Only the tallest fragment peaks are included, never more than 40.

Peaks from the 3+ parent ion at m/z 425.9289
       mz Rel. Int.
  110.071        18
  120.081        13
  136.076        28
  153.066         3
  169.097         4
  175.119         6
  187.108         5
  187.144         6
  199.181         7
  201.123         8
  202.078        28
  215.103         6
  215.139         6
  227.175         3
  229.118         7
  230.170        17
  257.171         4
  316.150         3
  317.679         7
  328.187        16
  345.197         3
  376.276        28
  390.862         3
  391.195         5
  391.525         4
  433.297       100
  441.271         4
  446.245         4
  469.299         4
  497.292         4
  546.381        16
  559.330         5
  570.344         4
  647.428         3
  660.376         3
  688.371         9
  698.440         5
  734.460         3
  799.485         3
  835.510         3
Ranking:
* VDIITSTLGK[+229.1629]	99%
Mods: a TMT 6/10/11-plex tag on K10
Chemical formula: C54[13C]4H103N12[15N]O18
Calculated mass: 1274.7649 Da
Error: +0.0 ppm
Precursor neutral mass: 1274.765 Da
Stretches of unproven order: V1-D2
Fragment matches:
187.108  a2
187.144  internal IT-CO
199.181  internal II-CO
201.123  internal DI-CO
215.103  b2
215.139  internal IT
227.175  internal II
229.118  internal DI
230.170  cleaved tag
328.187  b3
376.276  y1
433.297  y2
441.271  b4
546.381  y3
647.428  y4
734.460  y5
835.510  y6

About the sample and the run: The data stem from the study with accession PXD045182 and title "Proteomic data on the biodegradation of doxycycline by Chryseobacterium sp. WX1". Taxonomy: Chryseobacterium sp. P567. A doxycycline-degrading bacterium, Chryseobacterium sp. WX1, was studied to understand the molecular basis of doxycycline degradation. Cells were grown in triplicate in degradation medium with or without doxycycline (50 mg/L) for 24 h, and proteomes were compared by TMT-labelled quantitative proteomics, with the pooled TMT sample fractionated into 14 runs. Recorded for this sample: strain: WX1; material: cells; time: 24 h; medium: doxycycline degradation medium. Protease for the digest: trypsin. Fragmentation was carried out by HCD, with Orbitrap Exploris 480 as the instrument.